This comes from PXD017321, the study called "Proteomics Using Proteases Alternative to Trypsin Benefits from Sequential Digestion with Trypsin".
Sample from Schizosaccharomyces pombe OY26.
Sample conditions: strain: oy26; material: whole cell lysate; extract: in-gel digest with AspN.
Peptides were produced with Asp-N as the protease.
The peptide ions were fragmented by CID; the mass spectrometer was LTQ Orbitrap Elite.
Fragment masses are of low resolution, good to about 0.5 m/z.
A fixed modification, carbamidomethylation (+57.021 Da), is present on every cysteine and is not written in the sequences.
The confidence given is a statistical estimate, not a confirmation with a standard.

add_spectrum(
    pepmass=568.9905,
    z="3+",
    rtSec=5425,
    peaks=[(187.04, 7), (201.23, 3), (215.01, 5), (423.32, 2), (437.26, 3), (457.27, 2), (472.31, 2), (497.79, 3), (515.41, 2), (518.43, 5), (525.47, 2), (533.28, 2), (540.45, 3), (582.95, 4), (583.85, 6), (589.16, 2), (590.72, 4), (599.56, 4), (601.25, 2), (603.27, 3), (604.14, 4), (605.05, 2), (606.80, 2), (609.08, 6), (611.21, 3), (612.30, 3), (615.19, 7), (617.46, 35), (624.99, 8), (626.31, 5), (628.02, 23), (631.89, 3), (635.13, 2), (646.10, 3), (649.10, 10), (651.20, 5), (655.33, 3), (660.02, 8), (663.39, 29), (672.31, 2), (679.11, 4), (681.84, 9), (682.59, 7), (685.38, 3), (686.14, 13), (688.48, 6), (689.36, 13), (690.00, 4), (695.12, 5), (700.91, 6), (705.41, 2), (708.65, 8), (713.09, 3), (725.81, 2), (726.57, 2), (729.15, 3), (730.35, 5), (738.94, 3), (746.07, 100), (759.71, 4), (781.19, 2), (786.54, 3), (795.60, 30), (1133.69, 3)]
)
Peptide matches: {"DVIEPQYKKYIVLP": "confident"}
Precursor mass error: -0.1 ppm | Bonds covered: 3 of 13 | Protein's organism: Schizosaccharomyces pombe | Measured neutral mass: 1703.950 Da | Order taken from the database: D1-V2, I3-E4, P5-V12, L13-P14
Fragment ions: 187.04 (a2), 215.01 (b2), 457.27 (b4), 624.99 (y10^2), 689.36 (y11^2 or b11^2), 738.94 (b12^2), 746.07 (y12^2), 795.60 (y13^2 or b13^2)